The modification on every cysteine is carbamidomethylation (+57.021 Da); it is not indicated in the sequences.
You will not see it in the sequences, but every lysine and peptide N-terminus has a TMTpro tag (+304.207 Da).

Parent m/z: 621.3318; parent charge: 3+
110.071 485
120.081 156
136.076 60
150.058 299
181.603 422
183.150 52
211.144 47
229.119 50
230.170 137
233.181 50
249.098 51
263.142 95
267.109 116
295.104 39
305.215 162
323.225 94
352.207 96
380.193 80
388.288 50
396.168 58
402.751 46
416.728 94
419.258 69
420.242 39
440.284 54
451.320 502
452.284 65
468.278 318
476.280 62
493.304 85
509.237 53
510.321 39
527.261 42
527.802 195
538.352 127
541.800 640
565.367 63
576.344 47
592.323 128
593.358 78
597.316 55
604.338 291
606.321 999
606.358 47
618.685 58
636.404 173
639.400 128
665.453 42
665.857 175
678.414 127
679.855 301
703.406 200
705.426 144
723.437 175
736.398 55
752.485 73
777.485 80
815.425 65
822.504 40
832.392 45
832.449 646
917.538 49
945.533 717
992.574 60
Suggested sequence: NGQVELHEFLQLM
Probability correct: 99%
Other candidates: none
PTMs: only the fixed ones | Formula: C77[13C]7H133N19[15N]2O24S | Calculated monoisotopic mass: 1860.9729 Da | Share of listed intensity explained: 57% | Source protein: Glycerol-3-phosphate dehydrogenase, mitochondrial (Gpd2, Q64521) | Protein positions: 676-688 | Organism: Mus musculus | Termini: one end was not made by the enzyme | Order taken from the database: none
Identified fragments:
150.058	y1
263.142	y2
419.258	b1
476.280	b2
604.338	b3
703.406	b4
832.449	b5
945.533	b6
541.800	b7^2
606.321	b8^2
679.855	b9^2
736.398	b10^2
815.425	b5-NH3
597.316	b8-H2O^2
576.344	a3
917.538	a6
229.119	internal VE
249.098	internal HE-H2O
267.109	internal HE
380.193	internal ELH
509.237	internal ELHE
527.261	internal LHEF
110.071	H immonium
120.081	F immonium
305.215	whole tag

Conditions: The sample comes from Mus musculus. Recorded for this sample: multiplex: pooled TMTpro-16plex channels of mixed experimental conditions. Enzymatic digestion was performed using trypsin. The fragmentation method was HCD, and the measurements were made on Orbitrap Eclipse.